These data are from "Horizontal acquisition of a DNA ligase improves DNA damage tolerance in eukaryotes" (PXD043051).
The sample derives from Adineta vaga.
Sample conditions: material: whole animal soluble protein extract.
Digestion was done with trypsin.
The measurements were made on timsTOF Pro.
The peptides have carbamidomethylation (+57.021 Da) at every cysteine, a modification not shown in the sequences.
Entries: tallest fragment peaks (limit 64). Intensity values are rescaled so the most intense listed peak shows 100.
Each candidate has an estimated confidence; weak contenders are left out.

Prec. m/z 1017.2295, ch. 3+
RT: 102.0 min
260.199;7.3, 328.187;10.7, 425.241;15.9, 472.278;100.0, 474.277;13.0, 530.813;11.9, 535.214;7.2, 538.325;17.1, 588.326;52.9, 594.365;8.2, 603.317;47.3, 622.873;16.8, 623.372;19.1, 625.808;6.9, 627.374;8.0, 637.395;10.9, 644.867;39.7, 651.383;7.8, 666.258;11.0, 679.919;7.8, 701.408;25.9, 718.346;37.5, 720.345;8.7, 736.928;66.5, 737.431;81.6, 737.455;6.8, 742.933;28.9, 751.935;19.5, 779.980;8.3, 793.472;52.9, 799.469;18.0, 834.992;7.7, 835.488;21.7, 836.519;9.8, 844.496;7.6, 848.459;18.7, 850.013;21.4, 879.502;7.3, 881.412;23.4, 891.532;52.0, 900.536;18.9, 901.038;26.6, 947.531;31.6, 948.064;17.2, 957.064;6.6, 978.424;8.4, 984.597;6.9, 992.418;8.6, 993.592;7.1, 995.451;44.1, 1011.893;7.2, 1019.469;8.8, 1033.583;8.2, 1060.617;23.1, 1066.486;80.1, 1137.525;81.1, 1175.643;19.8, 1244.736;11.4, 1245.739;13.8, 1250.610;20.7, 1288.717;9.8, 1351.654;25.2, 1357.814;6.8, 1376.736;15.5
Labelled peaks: 260.199: y2 | 472.278: y4 | 603.317: y5 | 718.346: y6 | 881.412: y7 | 995.451: y8 | 1066.486: y9 | 1137.525: y10 | 1250.610: y11 | 625.808: y11++ | 1351.654: y12 | 1376.736: y26++ | 594.365: b7 | 1244.736: b13 | 622.873: b13++ | 1357.814: b14 | 736.928: b15++ | 793.472: b16++ | 850.013: b17++ | 900.536: b18++ | 978.424: y8-NH3 | 891.532: b18-H2O++ | 328.187: VID internal | 623.372: b13++ isotope | 737.431: b15++ isotope | 901.038: b18++ isotope | 1245.739: b13 isotope
Candidates:
* LALPGAAISHTLVIDLLTIAANYDMPDLK, probability 99%
PTMs: none
Calculated monoisotopic mass: 3048.6569 Da
Mass error: +3.2 ppm
Share of listed intensity explained: 62%
Backbone bonds with an ion: 16 of 28
Neutral mass: 3048.667 Da